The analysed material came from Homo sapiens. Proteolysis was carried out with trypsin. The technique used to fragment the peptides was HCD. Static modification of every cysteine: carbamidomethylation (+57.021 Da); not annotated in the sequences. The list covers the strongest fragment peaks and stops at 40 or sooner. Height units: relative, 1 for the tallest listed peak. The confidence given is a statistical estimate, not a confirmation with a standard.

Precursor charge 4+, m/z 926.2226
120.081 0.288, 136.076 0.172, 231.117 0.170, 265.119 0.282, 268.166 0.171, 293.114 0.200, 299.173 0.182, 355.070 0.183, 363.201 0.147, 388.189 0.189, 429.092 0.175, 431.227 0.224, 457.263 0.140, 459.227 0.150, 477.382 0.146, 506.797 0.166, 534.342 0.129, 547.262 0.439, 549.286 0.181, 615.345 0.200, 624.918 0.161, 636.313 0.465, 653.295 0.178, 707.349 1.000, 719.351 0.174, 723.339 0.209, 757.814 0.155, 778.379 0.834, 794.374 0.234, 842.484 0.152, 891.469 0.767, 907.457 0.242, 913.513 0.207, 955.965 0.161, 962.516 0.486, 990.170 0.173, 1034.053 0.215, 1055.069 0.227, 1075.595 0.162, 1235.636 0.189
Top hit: [Acetyl]-EYLAEIMFESFNVPGLYIAVQAVLALAASWTSR (strong)
Elemental formula: C173H261N39O49S; Precursor mass error: -6.4 ppm; Matched intensity: 47%; From protein: Actin-related protein 3B (ACTR3B, Q9P1U1); Protein's organism: Homo sapiens; Neutral mass: 3700.861 Da; Order not fixed by the main ion series: E1-V23, T31-R33
Peaks accounted for: 120.081 = immonium F, 136.076 = immonium Y, 268.166 = int PGL, 299.173 = int AVQ, 363.201 = y(3), 549.286 = y(4), 636.313 = y(5), 707.349 = y(6), 778.379 = y(7), 891.469 = y(8), 962.516 = y(9), 1075.595 = y(10)